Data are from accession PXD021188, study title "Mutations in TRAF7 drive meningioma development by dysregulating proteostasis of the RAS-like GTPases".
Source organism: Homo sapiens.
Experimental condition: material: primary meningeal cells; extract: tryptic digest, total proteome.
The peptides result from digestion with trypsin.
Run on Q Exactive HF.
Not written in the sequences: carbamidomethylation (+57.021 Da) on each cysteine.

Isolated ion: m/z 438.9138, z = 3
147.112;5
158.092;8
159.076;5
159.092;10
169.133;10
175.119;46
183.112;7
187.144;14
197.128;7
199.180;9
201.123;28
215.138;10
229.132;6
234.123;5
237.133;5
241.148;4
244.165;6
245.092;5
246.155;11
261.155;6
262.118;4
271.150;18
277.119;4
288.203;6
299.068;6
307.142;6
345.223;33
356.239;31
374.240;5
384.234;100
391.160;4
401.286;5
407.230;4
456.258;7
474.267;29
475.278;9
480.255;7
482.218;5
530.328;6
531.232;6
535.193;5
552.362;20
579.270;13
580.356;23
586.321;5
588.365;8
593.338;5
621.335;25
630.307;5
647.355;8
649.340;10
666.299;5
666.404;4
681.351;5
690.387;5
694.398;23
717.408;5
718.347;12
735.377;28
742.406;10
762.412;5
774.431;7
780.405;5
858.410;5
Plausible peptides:
- RNLPVNFEVAR (prob. 0.99)
Modifications: none | Monoisotopic mass: 1313.7204 Da | Share of listed intensity explained: 62% | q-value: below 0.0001 | Protein: Double-stranded RNA-binding protein Staufen homolog 1 (STAU1, O95793) | Location: 196-206 | Measured neutral mass: 1313.720 Da | Stretches of unproven order: R1-N2
Peak identities:
147.112;5 "none"
158.092;8 "y1-NH3"
159.076;5 "none"
159.092;10 "none"
169.133;10 "internal PV-CO"
175.119;46 "y1"
183.112;7 "none"
187.144;14 "none"
197.128;7 "internal PV"
199.180;9 "none"
201.123;28 "none"
215.138;10 "none"
229.132;6 "y2-NH3"
234.123;5 "internal NF-CO"
237.133;5 "none"
241.148;4 "b4²⁺"
244.165;6 "none"
245.092;5 "none"
246.155;11 "y2"
261.155;6 "none"
262.118;4 "internal NF"
271.150;18 "b2"
277.119;4 "internal FE"
288.203;6 "none"
299.068;6 "none"
307.142;6 "none"
345.223;33 "y3"
356.239;31 "a3"
374.240;5 "none"
384.234;100 "b3"
391.160;4 "internal NFE"
401.286;5 "none"
407.230;4 "none"
456.258;7 "y4-H2O"
474.267;29 "y4"
475.278;9 "none"
480.255;7 "none"
482.218;5 "none"
530.328;6 "none"
531.232;6 "none"
535.193;5 "none"
552.362;20 "a5"
579.270;13 "none"
580.356;23 "b5"
586.321;5 "none"
588.365;8 "none"
593.338;5 "none"
621.335;25 "y5"
630.307;5 "none"
647.355;8 "none"
649.340;10 "none"
666.299;5 "none"
666.404;4 "a6"
681.351;5 "none"
690.387;5 "none"
694.398;23 "b6"
717.408;5 "none"
718.347;12 "y6-NH3"
735.377;28 "y6"
742.406;10 "none"
762.412;5 "none"
774.431;7 "none"
780.405;5 "none"
858.410;5 "none"